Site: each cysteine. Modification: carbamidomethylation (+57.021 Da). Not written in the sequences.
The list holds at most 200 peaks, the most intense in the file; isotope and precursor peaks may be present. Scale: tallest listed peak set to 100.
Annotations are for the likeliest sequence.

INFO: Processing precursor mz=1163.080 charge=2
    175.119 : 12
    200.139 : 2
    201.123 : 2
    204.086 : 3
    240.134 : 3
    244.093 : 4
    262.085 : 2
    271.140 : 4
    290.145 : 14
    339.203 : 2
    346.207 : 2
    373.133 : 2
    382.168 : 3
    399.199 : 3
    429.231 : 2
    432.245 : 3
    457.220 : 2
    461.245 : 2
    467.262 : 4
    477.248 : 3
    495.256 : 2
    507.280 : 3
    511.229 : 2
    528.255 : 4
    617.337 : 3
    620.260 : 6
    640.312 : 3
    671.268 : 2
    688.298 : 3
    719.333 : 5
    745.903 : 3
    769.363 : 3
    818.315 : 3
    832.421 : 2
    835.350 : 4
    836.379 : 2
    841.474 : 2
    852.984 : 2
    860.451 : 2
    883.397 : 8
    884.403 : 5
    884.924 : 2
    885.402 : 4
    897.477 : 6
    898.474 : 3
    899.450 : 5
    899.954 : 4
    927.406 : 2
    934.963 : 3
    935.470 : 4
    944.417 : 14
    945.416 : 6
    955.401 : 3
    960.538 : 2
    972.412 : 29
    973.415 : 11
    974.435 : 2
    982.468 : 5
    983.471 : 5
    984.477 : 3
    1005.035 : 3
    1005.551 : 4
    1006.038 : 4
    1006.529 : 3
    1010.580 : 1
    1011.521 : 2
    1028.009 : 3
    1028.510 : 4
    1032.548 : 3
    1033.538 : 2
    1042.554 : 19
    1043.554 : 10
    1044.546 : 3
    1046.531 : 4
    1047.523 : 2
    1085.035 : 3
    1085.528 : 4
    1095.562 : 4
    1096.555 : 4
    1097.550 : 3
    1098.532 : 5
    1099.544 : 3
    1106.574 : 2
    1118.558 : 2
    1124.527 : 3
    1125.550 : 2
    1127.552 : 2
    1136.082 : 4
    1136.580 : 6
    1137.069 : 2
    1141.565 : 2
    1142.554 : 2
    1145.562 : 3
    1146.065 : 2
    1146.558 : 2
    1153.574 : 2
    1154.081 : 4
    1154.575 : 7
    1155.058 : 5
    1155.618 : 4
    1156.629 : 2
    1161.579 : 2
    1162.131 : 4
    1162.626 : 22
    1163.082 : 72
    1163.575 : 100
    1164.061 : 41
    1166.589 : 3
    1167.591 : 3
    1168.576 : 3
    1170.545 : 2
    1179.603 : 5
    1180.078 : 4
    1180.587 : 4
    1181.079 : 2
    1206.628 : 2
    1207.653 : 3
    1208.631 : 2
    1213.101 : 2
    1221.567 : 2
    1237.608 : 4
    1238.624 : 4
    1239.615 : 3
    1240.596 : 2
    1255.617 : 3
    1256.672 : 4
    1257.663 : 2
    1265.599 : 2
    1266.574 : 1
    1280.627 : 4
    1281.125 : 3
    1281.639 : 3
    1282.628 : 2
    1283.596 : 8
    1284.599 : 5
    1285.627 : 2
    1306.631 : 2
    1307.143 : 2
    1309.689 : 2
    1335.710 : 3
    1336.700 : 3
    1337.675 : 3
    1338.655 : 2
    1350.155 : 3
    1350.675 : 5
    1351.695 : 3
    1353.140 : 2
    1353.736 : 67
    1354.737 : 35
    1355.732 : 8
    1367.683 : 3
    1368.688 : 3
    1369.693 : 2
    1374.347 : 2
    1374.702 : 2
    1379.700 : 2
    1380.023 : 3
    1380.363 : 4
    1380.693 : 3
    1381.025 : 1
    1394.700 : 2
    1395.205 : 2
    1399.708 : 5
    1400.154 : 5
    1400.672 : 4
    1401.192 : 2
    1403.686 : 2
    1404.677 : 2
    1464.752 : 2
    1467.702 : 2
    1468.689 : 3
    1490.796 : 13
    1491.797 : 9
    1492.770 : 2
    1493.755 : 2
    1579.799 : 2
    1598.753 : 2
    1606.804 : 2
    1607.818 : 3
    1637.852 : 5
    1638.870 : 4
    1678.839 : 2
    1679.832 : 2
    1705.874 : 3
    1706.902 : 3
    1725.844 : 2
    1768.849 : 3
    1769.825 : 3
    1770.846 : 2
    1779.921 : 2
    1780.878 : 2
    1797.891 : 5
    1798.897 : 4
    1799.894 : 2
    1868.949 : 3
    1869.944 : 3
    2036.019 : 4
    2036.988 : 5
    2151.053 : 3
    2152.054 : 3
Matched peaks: y1 = 175.119 | y2 = 290.145 | y6 = 620.260 | y7 = 719.333 | y8 = 832.421 | y10 = 1042.554 | y11 = 1155.618 | y12 = 1256.672 | y13 = 1353.736 | y14 = 1490.796 | y14^2 = 745.903 | y15 = 1637.852 | y16 = 1797.891 | y16^2 = 899.450 | y17 = 1868.949 | y17^2 = 934.963 | y18^2 = 1028.009 | y19^2 = 1085.035 | b3 = 271.140 | b4 = 457.220 | b5 = 528.255 | b6 = 688.298 | b7 = 835.350 | b8 = 972.412 | b11 = 1283.596 | b14 = 1606.804 | b15 = 1705.874 | b19 = 2036.019 | b20 = 2151.053 | y13-H2O = 1335.710 | y16-NH3 = 1780.878 | y18-H2O = 2036.988 | y20-H2O^2 = 1125.550 | b5-NH3 = 511.229 | b6-NH3 = 671.268 | b7-NH3 = 818.315 | b8-NH3 = 955.401 | b11-H2O = 1265.599 | b11-NH3 = 1266.574 | a8 = 944.417 | precursor-H2O^2 = 1154.081 | internal GAD = 244.093 | y16^2 13C = 899.954 | y17^2 13C = 935.470 | a8 13C = 945.416 | b8 13C = 973.415 | y18^2 13C = 1028.510 | y10 13C = 1043.554 | y19^2 13C = 1085.528 | precursor-H2O^2 13C = 1154.575 | y11 13C = 1156.629 | b11 13C = 1284.599 | y13 13C = 1354.737 | y13 13C2 = 1355.732 | y14 13C = 1491.797 | b14 13C = 1607.818 | y16 13C = 1798.897 | y16 13C2 = 1799.894 | y17 13C = 1869.944 | b20 13C = 2152.054
Interpretation: GVNWACFHPTLPLIVSGADDR [99%]
Formula: C104H157N29O30S
Theoretical neutral mass: 2324.1372 Da
From protein: Coatomer subunit alpha (A0A7M7H8T3)
Residues: 209-229
Taxon: Nasonia vitripennis
Order not fixed by the main ion series: G1-V2, P12-L13, S16-D19

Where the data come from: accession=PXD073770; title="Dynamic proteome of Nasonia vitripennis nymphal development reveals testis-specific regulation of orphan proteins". Biological source: Nasonia vitripennis. Proteins were subjected to digestion with trypsin. Spectra from Q Exactive HF.